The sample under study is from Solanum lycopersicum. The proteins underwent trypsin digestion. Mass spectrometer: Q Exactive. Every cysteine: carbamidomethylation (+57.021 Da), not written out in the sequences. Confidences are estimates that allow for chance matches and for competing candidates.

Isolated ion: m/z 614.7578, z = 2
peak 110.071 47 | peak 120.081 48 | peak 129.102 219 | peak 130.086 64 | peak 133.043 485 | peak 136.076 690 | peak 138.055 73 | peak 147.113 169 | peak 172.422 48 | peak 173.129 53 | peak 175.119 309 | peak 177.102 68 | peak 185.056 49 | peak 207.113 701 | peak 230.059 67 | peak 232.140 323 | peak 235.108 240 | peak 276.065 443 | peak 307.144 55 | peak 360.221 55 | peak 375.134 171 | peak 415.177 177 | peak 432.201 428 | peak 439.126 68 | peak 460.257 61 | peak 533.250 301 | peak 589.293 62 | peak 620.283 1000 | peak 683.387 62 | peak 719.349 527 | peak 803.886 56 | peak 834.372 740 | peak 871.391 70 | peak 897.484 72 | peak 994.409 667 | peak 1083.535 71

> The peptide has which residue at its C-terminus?
It is arginine (R).

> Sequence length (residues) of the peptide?
Length: 10 residues.

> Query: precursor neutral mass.
Computed: 1227.501 Da. Method: (m/z − 1.00728) × 2.

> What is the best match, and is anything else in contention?
AYCDVSTPCR [confident]

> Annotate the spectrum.
620.283 = y5; 834.372 = y7; 207.113 = a2; 136.076 = immonium Y; 994.409 = y8; 719.349 = y6; 133.043 = immonium C(cam); 276.065 = int CD; 432.201 = y3; 175.119 = y1; 533.250 = y4; 235.108 = b2; 415.177 = y3-NH3; 375.134 = int CDV; 439.126 = int YCD

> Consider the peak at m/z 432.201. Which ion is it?
What appears at m/z 432.201 is y3, namely the last 3 residues (PCR), charge 1+.

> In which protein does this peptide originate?
Hop-interacting protein THI101 (G8Z274), residues 161 to 170; number of other genes with the same peptide: 1.

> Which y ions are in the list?
y1, y3, y4, y5, y6, y7 and y8.

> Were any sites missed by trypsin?
It has none.